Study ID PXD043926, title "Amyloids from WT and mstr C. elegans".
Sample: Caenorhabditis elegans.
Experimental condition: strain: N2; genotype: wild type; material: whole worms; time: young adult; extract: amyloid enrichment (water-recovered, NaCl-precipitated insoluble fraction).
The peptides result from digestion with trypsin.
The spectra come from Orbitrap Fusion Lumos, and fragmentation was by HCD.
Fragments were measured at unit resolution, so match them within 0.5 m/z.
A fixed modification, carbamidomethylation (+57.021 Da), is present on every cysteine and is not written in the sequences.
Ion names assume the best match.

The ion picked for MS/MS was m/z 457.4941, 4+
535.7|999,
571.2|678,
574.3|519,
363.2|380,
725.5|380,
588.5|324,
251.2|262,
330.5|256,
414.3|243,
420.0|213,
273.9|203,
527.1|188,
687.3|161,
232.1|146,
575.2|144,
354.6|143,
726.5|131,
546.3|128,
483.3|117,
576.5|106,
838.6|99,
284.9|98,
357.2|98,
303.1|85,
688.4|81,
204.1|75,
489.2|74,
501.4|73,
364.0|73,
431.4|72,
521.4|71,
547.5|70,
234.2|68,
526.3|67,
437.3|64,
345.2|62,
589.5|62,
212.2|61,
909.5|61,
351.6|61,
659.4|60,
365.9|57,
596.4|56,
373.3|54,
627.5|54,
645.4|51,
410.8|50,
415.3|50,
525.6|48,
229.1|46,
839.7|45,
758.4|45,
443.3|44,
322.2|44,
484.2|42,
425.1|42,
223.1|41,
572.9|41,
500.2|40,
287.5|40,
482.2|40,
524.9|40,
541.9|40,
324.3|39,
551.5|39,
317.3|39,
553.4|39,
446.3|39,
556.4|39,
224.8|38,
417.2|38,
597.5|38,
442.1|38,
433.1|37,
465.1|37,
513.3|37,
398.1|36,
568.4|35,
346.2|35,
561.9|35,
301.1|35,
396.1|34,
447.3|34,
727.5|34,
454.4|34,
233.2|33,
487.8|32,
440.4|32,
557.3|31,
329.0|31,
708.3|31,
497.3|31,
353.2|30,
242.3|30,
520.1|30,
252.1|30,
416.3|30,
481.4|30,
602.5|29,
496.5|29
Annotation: 373.3 = y3, 501.4 = y4, 588.5 = y5, 725.5 = y6, 363.2 = y6^2, 838.6 = y7, 420.0 = y7^2, 535.7 = y9^2, 357.2 = y9^3, 571.2 = y10^2, 251.2 = b2, 414.3 = b3, 574.3 = b4, 687.3 = b5, 758.4 = b6, 546.3 = a4, 415.3 = b3 13C, 575.2 = b4 13C, 589.5 = y5 13C, 688.4 = b5 13C, 726.5 = y6 13C, 839.7 = y7 13C
Best candidate: LHYCIACAIHSKVVR (confidence 0.99)
Formula: C80H131N25O20S2; Mass error: +1.6 ppm; Cleavages seen: 10 of 14; Source protein: Small ribosomal subunit protein eS26 (rps-26, O45499); Protein positions: 71-85; Species: Caenorhabditis elegans; Order not fixed by the main ion series: L1-H2, C7-A8, V13-R15